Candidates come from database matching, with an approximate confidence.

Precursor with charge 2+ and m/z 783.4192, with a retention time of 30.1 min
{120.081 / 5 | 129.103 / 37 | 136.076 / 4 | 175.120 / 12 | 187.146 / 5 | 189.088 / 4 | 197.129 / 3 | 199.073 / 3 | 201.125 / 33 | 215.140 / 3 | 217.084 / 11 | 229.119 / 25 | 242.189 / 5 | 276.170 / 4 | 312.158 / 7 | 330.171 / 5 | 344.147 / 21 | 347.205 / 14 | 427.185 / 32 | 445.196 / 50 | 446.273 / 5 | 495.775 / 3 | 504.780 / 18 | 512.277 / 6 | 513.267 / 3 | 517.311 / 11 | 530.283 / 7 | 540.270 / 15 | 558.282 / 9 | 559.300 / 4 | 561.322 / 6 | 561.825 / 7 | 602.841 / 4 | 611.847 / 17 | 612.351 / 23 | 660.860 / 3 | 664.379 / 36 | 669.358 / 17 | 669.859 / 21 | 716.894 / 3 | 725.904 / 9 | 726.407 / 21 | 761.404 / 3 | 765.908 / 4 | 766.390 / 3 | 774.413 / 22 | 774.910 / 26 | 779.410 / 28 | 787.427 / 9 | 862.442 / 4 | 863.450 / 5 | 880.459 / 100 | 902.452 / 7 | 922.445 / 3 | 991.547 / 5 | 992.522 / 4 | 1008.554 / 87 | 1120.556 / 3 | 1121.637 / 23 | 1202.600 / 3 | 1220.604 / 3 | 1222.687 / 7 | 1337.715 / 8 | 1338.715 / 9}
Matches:
  DLDTLKTDFAVATR | 99%
Mass error: +9.0 ppm
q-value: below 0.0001
Precursor neutral mass: 1564.824 Da
Peak labels: 120.08 = immonium F, 175.12 = y1, 187.15 = int. TL-28, 189.09 = int. DT-28, 197.13 = int. TL-18, 199.07 = int. DT-18, 201.13 = a2, 215.14 = int. TL, 217.08 = int. DT, 229.12 = b2, 242.19 = int. LK, 276.17 = y2, 344.15 = b3, 347.21 = y3, 427.19 = b4-18, 445.20 = b4, 446.27 = y4, 495.78 = y9-18^2, 504.78 = y9^2, 517.31 = y5, 530.28 = a5, 540.27 = b5-18, 558.28 = b5, 561.32 = y10^2, 561.83 = y10^2 M+1, 602.84 = y11-18^2, 611.85 = y11^2, 612.35 = y11^2 M+1, 664.38 = y6, 669.36 = y12^2, 669.86 = y12^2 M+1, 716.89 = y13-18^2, 725.90 = y13^2, 761.40 = y7-18, 774.41 = precursor-18^2, 774.91 = precursor-17^2, 779.41 = y7, 787.43 = b7, 862.44 = y8-18, 880.46 = y8, 902.45 = b8, 1008.55 = y9, 1120.56 = b10, 1121.64 = y10, 1202.60 = b11-17, 1222.69 = y11, 1337.72 = y12, 1338.72 = y12 M+1

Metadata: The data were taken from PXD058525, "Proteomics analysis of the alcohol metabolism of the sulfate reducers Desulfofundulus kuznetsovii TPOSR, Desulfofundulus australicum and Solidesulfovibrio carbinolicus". The sample: material: cells; genotype: wild type; treatment: electron donor: ethanol; dose: 20 mM; medium: sulfate basal medium with cobalt and vitamin B12; time: mid-exponential phase. Protease used: trypsin. Data were collected with HCD fragmentation on Orbitrap Exploris 480.